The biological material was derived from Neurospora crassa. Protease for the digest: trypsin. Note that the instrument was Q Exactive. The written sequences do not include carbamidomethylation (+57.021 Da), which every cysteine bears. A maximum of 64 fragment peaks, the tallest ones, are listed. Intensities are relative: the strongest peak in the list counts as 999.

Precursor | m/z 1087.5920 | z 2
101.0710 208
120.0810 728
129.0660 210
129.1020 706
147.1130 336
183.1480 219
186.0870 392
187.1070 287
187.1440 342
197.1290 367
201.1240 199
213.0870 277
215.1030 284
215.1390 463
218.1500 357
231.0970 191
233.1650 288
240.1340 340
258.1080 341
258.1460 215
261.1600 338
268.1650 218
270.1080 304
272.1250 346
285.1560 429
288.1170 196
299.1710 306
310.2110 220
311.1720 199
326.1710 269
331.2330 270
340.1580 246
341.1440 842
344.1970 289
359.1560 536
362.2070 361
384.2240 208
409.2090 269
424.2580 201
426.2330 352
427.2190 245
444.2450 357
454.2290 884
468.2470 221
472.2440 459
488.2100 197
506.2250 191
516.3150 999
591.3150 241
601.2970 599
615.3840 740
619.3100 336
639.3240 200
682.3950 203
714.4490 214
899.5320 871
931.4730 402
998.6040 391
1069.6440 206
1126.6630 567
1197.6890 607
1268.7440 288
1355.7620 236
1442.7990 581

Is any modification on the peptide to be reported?
None to report.

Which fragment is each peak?
147.1130: y_1 | 218.1500: y_2 | 331.2330: y_3 | 516.3150: y_5 | 615.3840: y_6 | 714.4490: y_7 | 899.5320: y_9 | 998.6040: y_10 | 1069.6440: y_11 | 1126.6630: y_12 | 1197.6890: y_13 | 1268.7440: y_14 | 1355.7620: y_15 | 1442.7990: y_16 | 129.0660: b_2 | 258.1080: b_3 | 359.1560: b_4 | 472.2440: b_5 | 619.3100: b_6 | 129.1020: y_1-H2O | 201.1240: y_2-NH3 | 341.1440: b_4-H2O | 454.2290: b_5-H2O | 601.2970: b_6-H2O | 101.0710: a_2 | 444.2450: a_5 | 591.3150: a_6 | 186.0870: int(GQ) | 187.1440: int(TI-CO) | 197.1290: int(TI-H2O) | 213.0870: int(ET-H2O) | 215.1390: int(TI) | 231.0970: int(ET) | 233.1650: int(IF-CO) | 261.1600: int(IF) | 270.1080: int(GET-H2O) | 285.1560: int(VGQ) | 288.1170: int(GET) | 299.1710: int(GQI) | 344.1970: int(TIF-H2O) | 362.2070: int(TIF) | 384.2240: int(VGQV) | 120.0810: immonium F

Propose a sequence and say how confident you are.
  AGETIFISSAAGAVGQVVGQIAK (secure)

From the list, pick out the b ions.
b2, b3, b4, b5 and b6.

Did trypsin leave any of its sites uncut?
Missed cleavages: none.

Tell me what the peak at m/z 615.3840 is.
The peak at m/z 615.3840 is y_6: the last 6 residues (VGQIAK), charge 1+.